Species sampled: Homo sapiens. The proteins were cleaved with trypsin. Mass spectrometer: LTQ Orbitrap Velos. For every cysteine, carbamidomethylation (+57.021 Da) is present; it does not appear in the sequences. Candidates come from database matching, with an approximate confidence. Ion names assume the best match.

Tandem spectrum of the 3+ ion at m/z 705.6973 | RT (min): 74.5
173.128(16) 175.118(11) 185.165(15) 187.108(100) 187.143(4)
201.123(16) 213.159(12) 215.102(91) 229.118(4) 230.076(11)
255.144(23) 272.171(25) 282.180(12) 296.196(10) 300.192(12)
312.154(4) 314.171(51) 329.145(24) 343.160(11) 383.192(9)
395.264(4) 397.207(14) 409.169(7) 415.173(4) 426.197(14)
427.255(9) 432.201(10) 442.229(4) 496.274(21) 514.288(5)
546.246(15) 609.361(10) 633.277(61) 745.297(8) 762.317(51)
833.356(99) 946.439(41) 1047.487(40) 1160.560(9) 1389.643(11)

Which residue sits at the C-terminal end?
Arginine (R)

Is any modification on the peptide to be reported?
No, nothing to report.

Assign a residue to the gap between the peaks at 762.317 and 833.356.
The residue mass of alanine (A) is 71.037, which matches the gap of 71.039.

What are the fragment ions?
y1+ at 175.118; y2+ at 272.171; y3+ at 432.201; y4+ at 546.246; y5+ at 633.277; y6+ at 762.317; y7+ at 833.356; y8+ at 946.439; y9+ at 1047.487; y10+ at 1160.560; y12+ at 1389.643; b2+ at 215.102; b3+ at 314.171; b4+ at 427.255; b5+ at 514.288; y2-NH3+ at 255.144; y3-NH3+ at 415.173; y6-NH3+ at 745.297; b5-H2O+ at 496.274; b6-H2O+ at 609.361; a2+ at 187.108; LS-CO internal at 173.128; VL-CO internal at 185.165; LS internal at 201.123; VL internal at 213.159; DL internal at 229.118; ND internal at 230.076; VLS-H2O internal at 282.180; VLS internal at 300.192; VND internal at 329.145; NDL internal at 343.160; IVND internal at 442.229

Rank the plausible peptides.
DVVLSIVNDLTIAESNCPR
Estimated probability: 0.99
Next best: none close

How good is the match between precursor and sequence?
Calculation gives m/z 705.6965, hence an error of +1.1 ppm.

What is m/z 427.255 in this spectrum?
Ion: b4+. m/z: 427.255. Corresponds to the first 4 residues (DVVL), charge 1+.

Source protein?
Collagen alpha-3(VI) chain (COL6A3, P12111), residues 2423 to 2441.

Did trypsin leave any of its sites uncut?
Zero missed sites.